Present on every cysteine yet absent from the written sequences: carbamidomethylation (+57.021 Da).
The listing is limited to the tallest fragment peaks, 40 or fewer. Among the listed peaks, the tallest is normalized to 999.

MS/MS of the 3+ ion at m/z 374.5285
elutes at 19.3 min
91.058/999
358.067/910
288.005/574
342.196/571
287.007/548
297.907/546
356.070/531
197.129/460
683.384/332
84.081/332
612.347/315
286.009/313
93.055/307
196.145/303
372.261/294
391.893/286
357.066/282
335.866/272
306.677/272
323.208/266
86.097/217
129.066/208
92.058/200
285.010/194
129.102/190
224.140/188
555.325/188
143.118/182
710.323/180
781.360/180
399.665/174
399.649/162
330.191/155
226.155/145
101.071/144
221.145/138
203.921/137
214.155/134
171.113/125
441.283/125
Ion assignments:
y3 +PKK: 372.26
y6 +GNS[Phospho]: 710.32
y7 +A: 781.36
y1-H2O: 129.10
y4-H3PO4: 441.28
y4-H3PO4²⁺: 221.15
y5-H3PO4: 555.33
y6-H3PO4: 612.35
y6-H3PO4²⁺: 306.68
y7-H3PO4: 683.38
y7-H3PO4²⁺: 342.20
b2-H2O: 224.14
b3-H2O: 323.21
a1: 101.07
a2: 214.16
Imm-K-NH3: 84.08
Imm-L/I: 86.10
First choice: QLVAGNS[Phospho]PKK (prob. 0.99)
Elemental formula: C45H81N14O17P | Precursor mass error: -0.4 ppm | Taxon: Homo sapiens | Neutral mass: 1120.564 Da

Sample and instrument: The sample was sourced from Homo sapiens. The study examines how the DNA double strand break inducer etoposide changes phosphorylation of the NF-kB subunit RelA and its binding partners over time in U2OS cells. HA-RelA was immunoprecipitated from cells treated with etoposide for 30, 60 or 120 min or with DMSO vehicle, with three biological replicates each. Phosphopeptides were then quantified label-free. HA-RelA U2OS lysates; anti-HA magnetic bead IP, RapiGest elution, trypsin digestion, TiO2 phosphopeptide enrichment; nanoLC C18 80 min gradient on Q Exactive HF, DDA top 10. Sample conditions: strain: U2OS; material: cells; genotype: stable HA-RelA expression; treatment: etoposide; dose: 50 µM; time: 30 min; medium: DMEM with 10% FBS; extract: anti-HA RelA immunoprecipitation, TiO2 phosphopeptide enrichment. The proteins were cleaved with trypsin. Spectra were acquired by HCD fragmentation; the instrument was Q Exactive HF.